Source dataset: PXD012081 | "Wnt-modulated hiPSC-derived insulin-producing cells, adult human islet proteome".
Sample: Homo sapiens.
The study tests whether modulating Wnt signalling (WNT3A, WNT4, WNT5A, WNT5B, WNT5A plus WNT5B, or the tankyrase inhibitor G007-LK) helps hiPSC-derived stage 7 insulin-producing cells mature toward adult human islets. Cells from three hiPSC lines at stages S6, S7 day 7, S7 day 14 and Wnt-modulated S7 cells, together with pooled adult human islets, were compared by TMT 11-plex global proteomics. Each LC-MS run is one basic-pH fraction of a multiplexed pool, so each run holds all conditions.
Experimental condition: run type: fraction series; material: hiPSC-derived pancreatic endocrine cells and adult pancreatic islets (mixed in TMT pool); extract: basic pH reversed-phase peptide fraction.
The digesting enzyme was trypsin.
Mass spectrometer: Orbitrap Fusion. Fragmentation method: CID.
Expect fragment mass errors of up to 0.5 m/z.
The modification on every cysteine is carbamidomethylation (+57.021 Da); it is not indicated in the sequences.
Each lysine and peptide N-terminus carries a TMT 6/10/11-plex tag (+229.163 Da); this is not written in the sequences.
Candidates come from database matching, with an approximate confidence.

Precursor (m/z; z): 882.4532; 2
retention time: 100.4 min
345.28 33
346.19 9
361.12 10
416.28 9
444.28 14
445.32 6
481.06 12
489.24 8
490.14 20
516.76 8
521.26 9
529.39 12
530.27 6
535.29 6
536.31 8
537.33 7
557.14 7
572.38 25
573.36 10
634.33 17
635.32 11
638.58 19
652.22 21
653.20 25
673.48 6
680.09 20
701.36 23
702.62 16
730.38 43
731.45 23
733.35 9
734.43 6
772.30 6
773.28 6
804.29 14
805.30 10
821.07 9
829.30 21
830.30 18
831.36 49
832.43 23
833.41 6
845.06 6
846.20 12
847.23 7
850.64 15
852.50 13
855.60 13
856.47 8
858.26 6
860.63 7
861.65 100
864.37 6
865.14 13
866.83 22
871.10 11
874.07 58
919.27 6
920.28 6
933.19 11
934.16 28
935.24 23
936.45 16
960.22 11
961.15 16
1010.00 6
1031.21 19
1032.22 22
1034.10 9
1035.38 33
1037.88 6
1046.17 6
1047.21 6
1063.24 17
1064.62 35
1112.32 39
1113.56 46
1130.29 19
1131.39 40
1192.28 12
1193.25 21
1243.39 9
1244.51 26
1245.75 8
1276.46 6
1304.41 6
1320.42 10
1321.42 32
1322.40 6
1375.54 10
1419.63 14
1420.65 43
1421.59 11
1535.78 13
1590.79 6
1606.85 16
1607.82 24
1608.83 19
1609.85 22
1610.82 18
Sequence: DVQEQMAVLMQSR (prob. 99%)
Modifications: only the fixed ones; Theoretical neutral mass: 1762.8909 Da; Precursor error: +0.5 ppm; Explained intensity: 16%; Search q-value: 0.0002; Protein match: Rab GTPase-binding effector protein 1 (RABEP1, Q15276); Taxon: Homo sapiens; Precursor neutral mass: 1762.892 Da
Interpreted peaks: {"345.28": "b1", "416.28": "a2", "444.28": "b2", "445.32": "b2 13C", "521.26": "y4", "572.38": "b3", "573.36": "b3 13C", "634.33": "y5", "673.48": "a4", "701.36": "b4", "733.35": "y6", "804.29": "y7", "829.30": "b5", "1113.56": "b8-NH3", "1320.42": "y11", "1419.63": "y12"}